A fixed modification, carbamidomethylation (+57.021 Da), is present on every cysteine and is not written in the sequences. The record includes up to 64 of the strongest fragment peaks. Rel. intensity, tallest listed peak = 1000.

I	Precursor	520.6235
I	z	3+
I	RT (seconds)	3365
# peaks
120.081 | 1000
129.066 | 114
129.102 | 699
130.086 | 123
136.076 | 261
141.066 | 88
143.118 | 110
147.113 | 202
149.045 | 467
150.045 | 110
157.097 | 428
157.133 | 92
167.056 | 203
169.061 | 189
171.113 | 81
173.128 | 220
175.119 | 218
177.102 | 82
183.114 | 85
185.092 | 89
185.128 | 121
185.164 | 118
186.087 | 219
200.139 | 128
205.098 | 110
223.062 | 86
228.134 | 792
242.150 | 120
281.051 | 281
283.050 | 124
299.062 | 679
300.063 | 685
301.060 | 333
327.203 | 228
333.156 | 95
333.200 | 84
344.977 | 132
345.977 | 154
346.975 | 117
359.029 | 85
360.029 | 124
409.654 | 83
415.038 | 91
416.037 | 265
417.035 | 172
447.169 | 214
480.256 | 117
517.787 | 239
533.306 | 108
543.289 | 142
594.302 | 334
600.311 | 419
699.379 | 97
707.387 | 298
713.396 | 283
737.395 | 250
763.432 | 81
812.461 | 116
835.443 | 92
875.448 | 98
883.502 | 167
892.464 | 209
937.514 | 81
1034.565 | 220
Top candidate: GQQVLPSIGFGSNKK (90%)
Mods: none | Molecular formula: C69H114N20O21 | Monoisotopic mass: 1558.8467 Da | Precursor mass error: +1.2 ppm | Observed mass: 1558.849 Da | Residues whose order the peaks leave open: G1-Q2, Q3-L5, S7-I8, G9-F10, G11-K14
What each peak is:
120.081 → immonium F
129.102 → y1-H2O
707.387 → b14(2+)
737.395 → y7
517.787 → y10(2+)
1034.565 → y10
186.087 → b2
147.113 → y1
169.061 → b2-NH3
130.086 → y1-NH3
533.306 → y5
937.514 → y9

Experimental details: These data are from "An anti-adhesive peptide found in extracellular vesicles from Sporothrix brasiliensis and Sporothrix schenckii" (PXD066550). Organism(s): Sporothrix sp. Proteolytic enzyme: trypsin. Instrument used: Orbitrap Exploris 480. Fragmentation used: HCD.